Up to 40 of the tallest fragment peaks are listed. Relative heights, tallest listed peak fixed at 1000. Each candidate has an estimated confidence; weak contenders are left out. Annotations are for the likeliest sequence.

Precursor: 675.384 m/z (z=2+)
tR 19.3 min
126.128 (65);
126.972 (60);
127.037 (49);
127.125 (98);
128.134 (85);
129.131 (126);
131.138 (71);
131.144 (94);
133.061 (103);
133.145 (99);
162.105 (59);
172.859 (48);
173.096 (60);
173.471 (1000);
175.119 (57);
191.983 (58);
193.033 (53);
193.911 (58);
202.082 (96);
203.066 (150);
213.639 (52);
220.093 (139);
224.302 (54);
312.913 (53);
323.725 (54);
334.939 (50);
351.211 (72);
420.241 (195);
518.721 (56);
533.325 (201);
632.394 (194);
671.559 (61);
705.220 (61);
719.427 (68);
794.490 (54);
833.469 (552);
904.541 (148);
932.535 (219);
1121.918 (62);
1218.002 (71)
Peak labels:
ion	m/z
b6	833.469
b7	932.535
b2	533.325
b1	420.241
b3	632.394
y2-NH3	203.066
a7	904.541
y2	220.093
y1	133.061
y2-H2O	202.082
b4	719.427
Matches: {"(itraq8)-DLVSGGVVVSN": "99%"}
Elemental formula: C51[13C]7H100N15[15N]O20 | Calculated monoisotopic mass: 1348.7505 Da | Cleavages seen: 8 of 10 | Source protein: V-type proton ATPase subunit E (VMA4, P22203) | Location: 182-192 | Measured neutral mass: 1348.753 Da | Cleavage: one end was not made by the enzyme | Order not shown by the fragments: none

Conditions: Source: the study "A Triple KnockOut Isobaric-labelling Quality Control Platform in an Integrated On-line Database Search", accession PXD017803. The biological source of the sample is Saccharomyces cerevisiae. Yeast digests labelled with TMTpro following the SL-TMT protocol; analysed on Orbitrap Fusion/Fusion Lumos by real-time search SPS-MS3 or high-resolution MS2. Digest: trypsin. Dissociation method: HCD.